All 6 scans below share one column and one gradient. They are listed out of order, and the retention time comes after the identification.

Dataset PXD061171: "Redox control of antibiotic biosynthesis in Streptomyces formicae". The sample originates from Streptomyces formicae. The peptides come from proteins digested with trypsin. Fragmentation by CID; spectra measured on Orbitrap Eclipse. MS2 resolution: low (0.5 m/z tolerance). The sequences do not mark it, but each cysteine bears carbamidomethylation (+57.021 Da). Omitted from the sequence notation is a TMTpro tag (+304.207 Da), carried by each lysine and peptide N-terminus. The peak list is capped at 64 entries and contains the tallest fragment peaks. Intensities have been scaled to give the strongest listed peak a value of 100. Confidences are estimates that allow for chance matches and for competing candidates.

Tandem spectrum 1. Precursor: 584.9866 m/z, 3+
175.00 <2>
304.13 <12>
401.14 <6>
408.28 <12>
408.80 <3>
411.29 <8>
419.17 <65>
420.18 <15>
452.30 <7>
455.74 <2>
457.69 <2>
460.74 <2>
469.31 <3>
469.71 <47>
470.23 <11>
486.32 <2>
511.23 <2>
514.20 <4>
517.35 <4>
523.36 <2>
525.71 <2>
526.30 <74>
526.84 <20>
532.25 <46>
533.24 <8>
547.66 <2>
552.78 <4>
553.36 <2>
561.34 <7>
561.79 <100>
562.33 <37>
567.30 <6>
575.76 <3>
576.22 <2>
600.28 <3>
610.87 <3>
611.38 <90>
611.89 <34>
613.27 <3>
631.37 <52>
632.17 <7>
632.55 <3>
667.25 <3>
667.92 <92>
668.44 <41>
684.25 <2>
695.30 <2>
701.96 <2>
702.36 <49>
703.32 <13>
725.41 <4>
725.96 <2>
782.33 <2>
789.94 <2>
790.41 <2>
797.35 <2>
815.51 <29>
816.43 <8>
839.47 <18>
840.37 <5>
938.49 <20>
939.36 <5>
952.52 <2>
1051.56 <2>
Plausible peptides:
1. FAGDSGVLAVLDER (0.99)
Labelled peaks:
* 304.13 = y2+
* 401.14 = y3-H2O+
* 408.28 = y7++
* 419.17 = y3+
* 420.18 = y3+ 13C
* 452.30 = b1+
* 457.69 = y8++
* 469.71 = b7++
* 514.20 = y4-H2O+
* 517.35 = b8-H2O++
* 523.36 = b2+
* 526.30 = b8++
* 532.25 = y4+
* 533.24 = y4+ 13C
* 552.78 = b9-H2O++
* 561.79 = b9++
* 611.38 = b10++
* 613.27 = y5-H2O+
* 631.37 = y5+
* 667.92 = b11++
* 702.36 = y6+
* 703.32 = y6+ 13C
* 725.41 = b12++
* 789.94 = b13++
* 815.51 = y7+
* 816.43 = y7+ 13C
* 839.47 = b6+
* 840.37 = b6+ 13C
* 938.49 = b7+
* 939.36 = b7+ 13C
* 1051.56 = b8+
RT (min): 90.6

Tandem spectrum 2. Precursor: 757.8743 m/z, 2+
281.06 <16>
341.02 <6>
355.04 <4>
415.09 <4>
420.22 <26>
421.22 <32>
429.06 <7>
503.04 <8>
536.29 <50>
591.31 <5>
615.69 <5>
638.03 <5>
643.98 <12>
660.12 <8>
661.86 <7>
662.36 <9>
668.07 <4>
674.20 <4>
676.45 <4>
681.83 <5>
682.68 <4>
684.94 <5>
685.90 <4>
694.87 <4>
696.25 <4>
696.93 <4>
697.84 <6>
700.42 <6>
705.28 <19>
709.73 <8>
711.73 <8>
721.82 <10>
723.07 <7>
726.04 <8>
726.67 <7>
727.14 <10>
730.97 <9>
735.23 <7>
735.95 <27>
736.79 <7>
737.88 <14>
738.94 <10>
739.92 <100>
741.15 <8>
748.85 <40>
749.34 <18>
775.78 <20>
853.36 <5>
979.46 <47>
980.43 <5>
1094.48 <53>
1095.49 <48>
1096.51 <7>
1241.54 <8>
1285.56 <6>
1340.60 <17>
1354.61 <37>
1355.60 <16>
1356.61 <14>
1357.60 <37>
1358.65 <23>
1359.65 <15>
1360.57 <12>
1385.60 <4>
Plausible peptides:
1. DGNATTDDFVR (0.99)
Labelled peaks:
* 420.22 = b1+
* 421.22 = y3+
* 536.29 = y4+
* 591.31 = b3+
* 662.36 = b4+
* 748.85 = parent-H2O++
* 853.36 = y7+
* 979.46 = b7+
* 980.43 = b7+ 13C
* 1094.48 = b8+
* 1095.49 = y10+
* 1096.51 = y10+ 13C
* 1241.54 = b9+
* 1340.60 = b10+
RT (min): 51.4

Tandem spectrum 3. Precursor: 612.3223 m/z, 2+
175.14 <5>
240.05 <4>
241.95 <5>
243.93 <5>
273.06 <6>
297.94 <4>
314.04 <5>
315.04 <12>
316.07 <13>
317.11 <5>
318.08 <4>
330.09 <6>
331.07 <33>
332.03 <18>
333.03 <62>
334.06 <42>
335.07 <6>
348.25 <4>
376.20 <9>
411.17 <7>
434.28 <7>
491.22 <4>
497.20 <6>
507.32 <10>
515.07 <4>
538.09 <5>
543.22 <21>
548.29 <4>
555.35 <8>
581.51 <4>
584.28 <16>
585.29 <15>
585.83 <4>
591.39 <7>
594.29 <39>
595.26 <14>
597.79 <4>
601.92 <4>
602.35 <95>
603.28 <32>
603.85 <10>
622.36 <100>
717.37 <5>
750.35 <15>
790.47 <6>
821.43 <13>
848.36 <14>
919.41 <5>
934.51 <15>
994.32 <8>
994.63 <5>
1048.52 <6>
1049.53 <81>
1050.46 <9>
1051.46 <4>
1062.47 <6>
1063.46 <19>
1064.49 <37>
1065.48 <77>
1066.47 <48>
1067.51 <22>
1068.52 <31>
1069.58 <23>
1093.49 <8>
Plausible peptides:
1. AMDQALDR (0.99)
Labelled peaks:
* 175.14 = y1+
* 273.06 = y2-NH3+
* 348.25 = a1+
* 376.20 = b1+
* 507.32 = b2+
* 584.28 = y5-H2O+
* 594.29 = a3+
* 602.35 = y5+
* 622.36 = b3+
* 717.37 = y6+
* 750.35 = b4+
* 821.43 = b5+
* 848.36 = y7+
* 934.51 = b6+
* 1049.53 = b7+
* 1050.46 = b7+ 13C
RT (min): 49.4

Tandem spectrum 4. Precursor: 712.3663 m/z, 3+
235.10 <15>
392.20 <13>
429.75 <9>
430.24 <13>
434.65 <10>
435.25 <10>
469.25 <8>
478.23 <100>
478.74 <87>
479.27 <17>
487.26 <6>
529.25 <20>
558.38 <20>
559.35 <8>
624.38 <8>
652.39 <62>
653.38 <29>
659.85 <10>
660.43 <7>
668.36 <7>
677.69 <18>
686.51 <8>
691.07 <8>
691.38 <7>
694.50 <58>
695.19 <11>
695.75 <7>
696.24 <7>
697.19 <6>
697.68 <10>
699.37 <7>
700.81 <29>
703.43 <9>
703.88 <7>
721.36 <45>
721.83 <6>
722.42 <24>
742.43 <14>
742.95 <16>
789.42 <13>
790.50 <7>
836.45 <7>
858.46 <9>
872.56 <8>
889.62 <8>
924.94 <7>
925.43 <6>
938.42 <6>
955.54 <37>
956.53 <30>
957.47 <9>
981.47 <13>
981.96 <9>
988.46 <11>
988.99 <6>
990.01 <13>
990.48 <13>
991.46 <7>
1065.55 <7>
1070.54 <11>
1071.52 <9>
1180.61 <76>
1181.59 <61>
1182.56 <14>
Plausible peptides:
1. SPYPSTQDPHYAQALR (0.99)
Labelled peaks:
* 392.20 = b1+
* 429.75 = y7++
* 478.23 = y8++
* 487.26 = y4+
* 558.38 = y5+
* 559.35 = y5+ 13C
* 624.38 = a3+
* 652.39 = b3+
* 653.38 = b3+ 13C
* 703.43 = y6-H2O+
* 721.36 = y6+
* 742.43 = y13++
* 789.42 = b11++
* 836.45 = b5+
* 858.46 = y7+
* 872.56 = y15++
* 924.94 = b14++
* 955.54 = y8+
* 981.47 = b15++
* 1065.55 = b7+
* 1070.54 = y9+
* 1071.52 = y9+ 13C
* 1180.61 = b8+
* 1181.59 = b8+ 13C
RT (min): 53.4

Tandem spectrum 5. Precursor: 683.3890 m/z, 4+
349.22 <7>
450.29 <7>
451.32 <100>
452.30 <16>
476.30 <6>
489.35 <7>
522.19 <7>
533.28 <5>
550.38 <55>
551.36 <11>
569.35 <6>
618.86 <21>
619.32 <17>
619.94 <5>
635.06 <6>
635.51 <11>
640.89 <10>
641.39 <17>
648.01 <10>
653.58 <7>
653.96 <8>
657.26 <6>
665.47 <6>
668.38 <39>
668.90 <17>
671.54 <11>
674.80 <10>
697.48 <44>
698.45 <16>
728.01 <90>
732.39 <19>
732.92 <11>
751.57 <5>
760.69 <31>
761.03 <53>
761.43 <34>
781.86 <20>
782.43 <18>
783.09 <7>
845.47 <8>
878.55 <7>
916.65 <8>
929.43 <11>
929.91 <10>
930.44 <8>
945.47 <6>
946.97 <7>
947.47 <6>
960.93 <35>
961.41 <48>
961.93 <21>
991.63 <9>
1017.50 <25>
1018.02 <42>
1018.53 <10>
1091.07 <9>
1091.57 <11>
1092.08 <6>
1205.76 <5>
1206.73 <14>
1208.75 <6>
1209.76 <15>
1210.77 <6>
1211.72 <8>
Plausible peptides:
1. HVEIPEQVVQVNDEIFVK (0.99)
Labelled peaks:
* 349.22 = y3++
* 451.32 = y1+
* 452.30 = y1+ 13C
* 533.28 = y2-NH3+
* 550.38 = y2+
* 551.36 = y2+ 13C
* 569.35 = b7++
* 618.86 = b8++
* 668.38 = b9++
* 697.48 = y3+
* 732.39 = b10++
* 781.86 = b11++
* 961.41 = b14++
* 991.63 = b6-H2O+
* 1018.02 = b15++
* 1091.57 = b16++
* 1208.75 = a8+
RT (min): 84.9

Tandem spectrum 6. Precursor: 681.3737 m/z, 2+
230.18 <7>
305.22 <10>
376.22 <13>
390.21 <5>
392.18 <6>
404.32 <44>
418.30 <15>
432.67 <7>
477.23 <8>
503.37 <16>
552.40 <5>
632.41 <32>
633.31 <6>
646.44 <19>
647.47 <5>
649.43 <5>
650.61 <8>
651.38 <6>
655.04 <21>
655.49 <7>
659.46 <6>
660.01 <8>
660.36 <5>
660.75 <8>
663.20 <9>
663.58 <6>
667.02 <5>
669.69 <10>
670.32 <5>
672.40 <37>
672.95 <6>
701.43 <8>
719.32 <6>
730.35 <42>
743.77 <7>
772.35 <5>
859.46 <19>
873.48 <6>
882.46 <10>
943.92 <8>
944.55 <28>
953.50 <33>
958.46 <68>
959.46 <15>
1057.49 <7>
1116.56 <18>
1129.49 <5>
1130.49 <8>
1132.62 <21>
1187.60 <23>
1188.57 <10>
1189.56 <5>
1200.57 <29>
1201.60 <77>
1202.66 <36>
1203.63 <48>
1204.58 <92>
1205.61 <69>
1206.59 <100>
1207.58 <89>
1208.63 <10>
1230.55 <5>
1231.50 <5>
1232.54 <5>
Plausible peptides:
1. VVESYAYAR (0.99)
Labelled peaks:
* 376.22 = a1+
* 392.18 = y3-NH3+
* 404.32 = b1+
* 503.37 = b2+
* 632.41 = b3+
* 633.31 = b3+ 13C
* 672.40 = parent-H2O++
* 701.43 = b4-H2O+
* 719.32 = b4+
* 730.35 = y6+
* 859.46 = y7+
* 882.46 = b5+
* 953.50 = b6+
* 958.46 = y8+
* 959.46 = y8+ 13C
* 1116.56 = b7+
* 1187.60 = b8+
* 1188.57 = b8+ 13C
RT (min): 56.8